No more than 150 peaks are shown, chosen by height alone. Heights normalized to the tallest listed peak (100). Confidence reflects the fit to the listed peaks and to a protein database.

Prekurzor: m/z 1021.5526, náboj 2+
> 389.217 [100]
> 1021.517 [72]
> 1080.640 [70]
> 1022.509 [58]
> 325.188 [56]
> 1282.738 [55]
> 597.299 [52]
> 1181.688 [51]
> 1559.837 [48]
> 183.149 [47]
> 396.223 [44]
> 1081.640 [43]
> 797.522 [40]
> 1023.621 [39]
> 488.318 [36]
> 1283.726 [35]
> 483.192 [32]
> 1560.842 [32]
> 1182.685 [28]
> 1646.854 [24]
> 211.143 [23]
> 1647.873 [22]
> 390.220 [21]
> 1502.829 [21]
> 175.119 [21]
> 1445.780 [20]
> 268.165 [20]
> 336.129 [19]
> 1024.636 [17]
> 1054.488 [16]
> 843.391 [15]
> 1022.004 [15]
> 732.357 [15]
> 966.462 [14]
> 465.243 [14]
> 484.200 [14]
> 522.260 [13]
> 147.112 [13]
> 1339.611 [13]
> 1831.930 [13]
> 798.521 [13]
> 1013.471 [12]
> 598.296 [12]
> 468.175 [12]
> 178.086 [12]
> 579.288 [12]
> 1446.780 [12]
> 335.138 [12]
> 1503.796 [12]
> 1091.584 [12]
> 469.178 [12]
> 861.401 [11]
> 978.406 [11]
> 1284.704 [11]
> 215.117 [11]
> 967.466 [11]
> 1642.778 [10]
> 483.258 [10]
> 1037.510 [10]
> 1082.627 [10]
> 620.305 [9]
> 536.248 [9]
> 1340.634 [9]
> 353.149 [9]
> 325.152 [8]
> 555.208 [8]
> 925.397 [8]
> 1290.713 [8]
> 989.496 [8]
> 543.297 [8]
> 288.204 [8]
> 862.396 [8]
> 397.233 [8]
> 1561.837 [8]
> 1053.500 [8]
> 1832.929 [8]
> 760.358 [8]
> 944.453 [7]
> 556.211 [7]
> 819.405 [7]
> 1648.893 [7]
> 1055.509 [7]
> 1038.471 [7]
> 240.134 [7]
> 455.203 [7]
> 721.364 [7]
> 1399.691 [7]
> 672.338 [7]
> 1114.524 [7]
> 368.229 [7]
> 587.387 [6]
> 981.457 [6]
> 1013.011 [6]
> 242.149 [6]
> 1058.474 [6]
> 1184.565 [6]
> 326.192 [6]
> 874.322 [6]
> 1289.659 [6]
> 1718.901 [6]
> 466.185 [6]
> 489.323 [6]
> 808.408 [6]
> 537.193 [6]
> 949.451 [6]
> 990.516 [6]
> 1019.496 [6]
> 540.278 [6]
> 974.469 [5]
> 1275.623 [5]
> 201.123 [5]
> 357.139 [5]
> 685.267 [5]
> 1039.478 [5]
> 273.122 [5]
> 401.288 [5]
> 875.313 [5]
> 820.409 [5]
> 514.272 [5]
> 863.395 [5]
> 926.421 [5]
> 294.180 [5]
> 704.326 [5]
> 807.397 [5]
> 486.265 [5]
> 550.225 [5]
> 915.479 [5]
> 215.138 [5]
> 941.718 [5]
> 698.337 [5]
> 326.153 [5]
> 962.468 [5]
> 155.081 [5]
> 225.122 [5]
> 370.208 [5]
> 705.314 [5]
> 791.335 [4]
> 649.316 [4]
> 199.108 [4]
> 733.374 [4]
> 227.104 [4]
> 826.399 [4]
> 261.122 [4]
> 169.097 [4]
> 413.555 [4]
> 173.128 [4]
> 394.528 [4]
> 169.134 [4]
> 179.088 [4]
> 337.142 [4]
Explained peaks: int(GP) 155.081 | int(SL-CO) 173.128 | y1 175.119 | a2 183.149 | int(PE-CO) 199.108 | int(SL) 201.123 | b2 211.143 | int(PE) 227.104 | b3 268.165 | y2 288.204 | b4 325.188 | b4 M+1 326.192 | a5 368.229 | b5 396.223 | y3 401.288 | b6-H2O 465.243 | b6 483.258 | y4 488.318 | y4 M+1 489.323 | b7-H2O 522.260 | b7 540.278 | b8-H2O 579.288 | y5 587.387 | b8 597.299 | b9 760.358 | y7 797.522 | y7 M+1 798.521 | b10-H2O 843.391 | b10 861.401 | b11-H2O 944.453 | b11 962.468 | b12 1019.496 | y9 1023.621 | y10 1080.640 | y10 M+1 1081.640 | y11 1181.688 | y11 M+1 1182.685 | y12 1282.738 | y13 1445.780 | y13 M+1 1446.780 | y14 1502.829 | y15 1559.837 | y15 M+1 1560.842 | y15 M+2 1561.837 | y16 1646.854 | y19 1831.930 | y19 M+1 1832.929
Candidate peptides:
1) [+26.0157]-ALGGASGGYTTGPEPLVSLLR	75%
Neutral mass: 2041.091 Da

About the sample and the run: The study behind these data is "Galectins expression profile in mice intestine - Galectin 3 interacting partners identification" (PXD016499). The sample is from Mus musculus. Sample conditions: strain: C57BL/6; material: jejunum enterocytes. Protein digestion was performed with trypsin. Fragmentation: HCD.